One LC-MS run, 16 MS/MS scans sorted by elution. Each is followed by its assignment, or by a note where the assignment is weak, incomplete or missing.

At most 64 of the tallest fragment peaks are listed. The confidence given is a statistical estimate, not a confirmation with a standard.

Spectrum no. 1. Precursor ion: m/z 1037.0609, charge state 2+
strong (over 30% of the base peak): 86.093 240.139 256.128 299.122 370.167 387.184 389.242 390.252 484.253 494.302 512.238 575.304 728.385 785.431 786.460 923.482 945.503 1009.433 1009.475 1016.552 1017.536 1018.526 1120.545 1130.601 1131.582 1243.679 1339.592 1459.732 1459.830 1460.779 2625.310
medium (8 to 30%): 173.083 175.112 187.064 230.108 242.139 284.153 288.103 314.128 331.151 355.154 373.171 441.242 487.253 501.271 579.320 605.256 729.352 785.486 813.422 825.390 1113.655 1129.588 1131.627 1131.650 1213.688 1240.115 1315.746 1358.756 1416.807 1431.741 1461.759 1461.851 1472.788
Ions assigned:
- y3, 389.242
- b7, 813.422
- y9, 1113.655
- y10-NH3, 1243.679
Proposed peptide: LTLNQNEFLKKEPELEK
ID confidence: long shot
Competing matches: ELYKYIVSEVQQVYRR (long shot)
The evidence is split between these peptides.

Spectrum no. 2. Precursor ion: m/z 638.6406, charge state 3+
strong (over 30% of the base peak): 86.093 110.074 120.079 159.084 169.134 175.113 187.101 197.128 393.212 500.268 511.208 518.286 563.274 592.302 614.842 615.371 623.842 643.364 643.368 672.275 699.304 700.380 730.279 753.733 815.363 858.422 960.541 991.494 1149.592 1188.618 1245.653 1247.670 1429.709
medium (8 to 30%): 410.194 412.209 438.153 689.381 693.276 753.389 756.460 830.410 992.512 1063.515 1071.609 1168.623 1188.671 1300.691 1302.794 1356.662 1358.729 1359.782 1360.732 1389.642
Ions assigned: none
Proposed peptide: not identified

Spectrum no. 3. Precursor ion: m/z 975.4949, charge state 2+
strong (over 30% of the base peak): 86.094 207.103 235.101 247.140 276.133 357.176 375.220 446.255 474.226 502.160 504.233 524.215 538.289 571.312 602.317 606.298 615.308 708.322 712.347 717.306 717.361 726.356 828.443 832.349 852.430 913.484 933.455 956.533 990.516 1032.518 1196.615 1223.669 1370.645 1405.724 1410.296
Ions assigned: none
Proposed peptide: no peptide assigned

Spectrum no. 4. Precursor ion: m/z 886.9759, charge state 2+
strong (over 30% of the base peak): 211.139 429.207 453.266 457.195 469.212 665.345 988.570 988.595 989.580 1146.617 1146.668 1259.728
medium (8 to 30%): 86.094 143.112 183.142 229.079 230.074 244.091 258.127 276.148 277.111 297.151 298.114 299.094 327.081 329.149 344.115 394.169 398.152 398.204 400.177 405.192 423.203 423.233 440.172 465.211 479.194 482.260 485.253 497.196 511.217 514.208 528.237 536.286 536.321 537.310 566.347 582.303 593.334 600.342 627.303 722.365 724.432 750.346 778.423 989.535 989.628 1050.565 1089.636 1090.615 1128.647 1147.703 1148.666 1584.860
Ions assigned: none
Proposed peptide: unidentified

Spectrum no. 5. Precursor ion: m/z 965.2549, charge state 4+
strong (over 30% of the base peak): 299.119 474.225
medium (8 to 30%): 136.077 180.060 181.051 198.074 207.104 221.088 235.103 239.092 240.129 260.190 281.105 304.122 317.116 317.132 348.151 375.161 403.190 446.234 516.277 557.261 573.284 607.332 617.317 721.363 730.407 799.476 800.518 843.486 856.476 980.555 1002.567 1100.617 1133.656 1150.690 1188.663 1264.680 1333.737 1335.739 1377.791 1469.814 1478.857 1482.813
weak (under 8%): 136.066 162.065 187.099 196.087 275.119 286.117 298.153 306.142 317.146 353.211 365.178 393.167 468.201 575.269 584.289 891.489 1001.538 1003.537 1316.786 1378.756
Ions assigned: none
Proposed peptide: no reliable match

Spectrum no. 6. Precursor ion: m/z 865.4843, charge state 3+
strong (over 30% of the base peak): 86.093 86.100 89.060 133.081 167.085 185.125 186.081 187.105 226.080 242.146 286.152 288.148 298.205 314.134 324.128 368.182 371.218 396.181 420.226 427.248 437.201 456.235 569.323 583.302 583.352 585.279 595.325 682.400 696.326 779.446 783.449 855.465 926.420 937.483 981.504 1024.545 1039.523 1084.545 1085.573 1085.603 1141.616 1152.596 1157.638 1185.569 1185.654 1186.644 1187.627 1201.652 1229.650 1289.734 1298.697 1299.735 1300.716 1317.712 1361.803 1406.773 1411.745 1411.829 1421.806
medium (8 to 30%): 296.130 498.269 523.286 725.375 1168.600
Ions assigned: none
Proposed peptide: unassigned

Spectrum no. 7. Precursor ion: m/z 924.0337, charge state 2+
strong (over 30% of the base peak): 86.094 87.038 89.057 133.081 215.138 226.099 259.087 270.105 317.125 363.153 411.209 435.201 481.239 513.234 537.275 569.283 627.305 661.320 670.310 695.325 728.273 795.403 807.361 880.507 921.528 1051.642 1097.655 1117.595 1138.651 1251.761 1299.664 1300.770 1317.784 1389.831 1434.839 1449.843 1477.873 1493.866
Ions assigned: none
Proposed peptide: unassigned

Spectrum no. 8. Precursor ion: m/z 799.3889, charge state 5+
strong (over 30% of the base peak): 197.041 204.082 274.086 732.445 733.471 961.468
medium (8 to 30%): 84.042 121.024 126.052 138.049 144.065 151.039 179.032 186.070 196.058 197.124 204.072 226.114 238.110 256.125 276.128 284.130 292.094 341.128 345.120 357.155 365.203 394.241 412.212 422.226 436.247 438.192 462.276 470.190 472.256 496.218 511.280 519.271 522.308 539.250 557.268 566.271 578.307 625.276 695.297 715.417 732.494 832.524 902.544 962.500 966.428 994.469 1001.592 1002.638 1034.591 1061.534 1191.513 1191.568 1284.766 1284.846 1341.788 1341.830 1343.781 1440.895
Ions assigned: none
Proposed peptide: unidentified

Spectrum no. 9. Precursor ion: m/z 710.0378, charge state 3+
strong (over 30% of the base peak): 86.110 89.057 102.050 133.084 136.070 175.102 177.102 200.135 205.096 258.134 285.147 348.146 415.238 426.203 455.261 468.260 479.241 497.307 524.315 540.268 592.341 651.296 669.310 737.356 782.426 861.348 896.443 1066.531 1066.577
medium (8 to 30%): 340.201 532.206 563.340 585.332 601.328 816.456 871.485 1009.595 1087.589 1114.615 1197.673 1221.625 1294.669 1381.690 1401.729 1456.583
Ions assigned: none
Proposed peptide: not identified

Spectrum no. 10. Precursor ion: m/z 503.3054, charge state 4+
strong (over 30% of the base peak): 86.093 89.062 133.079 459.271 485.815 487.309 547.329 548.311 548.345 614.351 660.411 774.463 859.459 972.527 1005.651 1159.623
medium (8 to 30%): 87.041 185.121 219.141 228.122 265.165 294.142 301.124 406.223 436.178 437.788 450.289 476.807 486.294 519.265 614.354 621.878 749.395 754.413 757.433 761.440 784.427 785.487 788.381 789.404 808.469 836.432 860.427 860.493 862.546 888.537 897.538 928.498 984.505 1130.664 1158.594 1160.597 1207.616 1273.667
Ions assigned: none
Proposed peptide: unknown

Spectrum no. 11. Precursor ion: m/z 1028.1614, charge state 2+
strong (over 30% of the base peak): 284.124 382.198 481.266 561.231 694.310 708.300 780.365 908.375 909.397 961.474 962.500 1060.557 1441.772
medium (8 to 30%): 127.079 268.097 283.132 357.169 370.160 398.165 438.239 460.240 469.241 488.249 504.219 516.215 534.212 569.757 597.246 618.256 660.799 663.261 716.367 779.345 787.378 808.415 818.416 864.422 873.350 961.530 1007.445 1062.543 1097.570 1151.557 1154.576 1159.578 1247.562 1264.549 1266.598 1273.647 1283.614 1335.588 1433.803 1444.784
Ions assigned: none
Proposed peptide: not identified

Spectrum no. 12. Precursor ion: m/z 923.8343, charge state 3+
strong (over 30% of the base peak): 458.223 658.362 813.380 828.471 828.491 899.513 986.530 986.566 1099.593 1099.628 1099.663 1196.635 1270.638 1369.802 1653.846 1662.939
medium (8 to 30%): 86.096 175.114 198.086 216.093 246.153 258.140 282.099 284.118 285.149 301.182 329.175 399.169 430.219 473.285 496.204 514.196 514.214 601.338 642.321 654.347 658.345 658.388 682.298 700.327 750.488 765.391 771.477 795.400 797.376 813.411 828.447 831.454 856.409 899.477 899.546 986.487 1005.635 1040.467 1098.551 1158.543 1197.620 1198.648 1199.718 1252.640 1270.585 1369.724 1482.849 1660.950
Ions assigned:
- Imm-L/I, 86.096
- y8 2+, 473.285
- y20 2+, 1099.628
- b22-NH3 2+, 1198.648
- b11-H2O, 1252.640
- b11, 1270.638
- y13-NH3, 1369.724
- y14-NH3, 1482.849
Proposed peptide: VGMHFKELSQILEGAIAERGFVPLK
ID confidence: toss-up
Competing matches: none in contention

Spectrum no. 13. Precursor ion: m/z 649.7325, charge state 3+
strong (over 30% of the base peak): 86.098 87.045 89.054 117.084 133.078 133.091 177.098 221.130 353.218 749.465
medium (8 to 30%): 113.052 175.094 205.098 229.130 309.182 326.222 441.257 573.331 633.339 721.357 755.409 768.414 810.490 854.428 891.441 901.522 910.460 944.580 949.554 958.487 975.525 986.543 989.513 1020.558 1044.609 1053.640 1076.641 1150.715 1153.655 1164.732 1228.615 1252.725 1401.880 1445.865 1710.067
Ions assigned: none
Proposed peptide: unknown

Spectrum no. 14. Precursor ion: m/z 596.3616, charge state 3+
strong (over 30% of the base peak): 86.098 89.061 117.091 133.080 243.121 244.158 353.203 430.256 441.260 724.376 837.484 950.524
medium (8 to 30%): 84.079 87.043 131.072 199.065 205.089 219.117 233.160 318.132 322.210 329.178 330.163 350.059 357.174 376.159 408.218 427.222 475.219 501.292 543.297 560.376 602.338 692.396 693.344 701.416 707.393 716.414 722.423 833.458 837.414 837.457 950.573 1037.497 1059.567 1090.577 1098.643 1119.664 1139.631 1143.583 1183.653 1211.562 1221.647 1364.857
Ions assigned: none
Proposed peptide: none found

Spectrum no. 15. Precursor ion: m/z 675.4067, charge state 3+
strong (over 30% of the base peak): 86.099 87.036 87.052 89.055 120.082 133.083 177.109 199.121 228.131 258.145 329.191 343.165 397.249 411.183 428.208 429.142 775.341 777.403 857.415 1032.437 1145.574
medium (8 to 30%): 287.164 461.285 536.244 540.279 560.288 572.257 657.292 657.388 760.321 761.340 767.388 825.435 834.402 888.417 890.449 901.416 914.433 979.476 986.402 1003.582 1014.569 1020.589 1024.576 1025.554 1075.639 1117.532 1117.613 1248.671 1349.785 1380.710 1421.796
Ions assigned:
- b2, 228.131
- y7, 777.403
- y9, 1003.582
Proposed peptide: INALLSLKPALLDSLDSLK
ID confidence: long shot
Competing matches: none in contention

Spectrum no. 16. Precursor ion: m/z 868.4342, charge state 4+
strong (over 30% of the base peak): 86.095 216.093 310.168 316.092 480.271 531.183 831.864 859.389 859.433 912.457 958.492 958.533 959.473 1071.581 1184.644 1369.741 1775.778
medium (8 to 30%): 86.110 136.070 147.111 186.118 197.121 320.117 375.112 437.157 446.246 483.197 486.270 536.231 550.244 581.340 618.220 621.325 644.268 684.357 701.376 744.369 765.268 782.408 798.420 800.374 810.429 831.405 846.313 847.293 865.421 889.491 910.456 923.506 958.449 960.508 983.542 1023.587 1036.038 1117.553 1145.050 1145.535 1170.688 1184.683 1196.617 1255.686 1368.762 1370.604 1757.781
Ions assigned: none
Proposed peptide: unassigned

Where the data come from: Experimental condition: organism: Helicobacter pylori. Enzyme used for proteolysis: trypsin.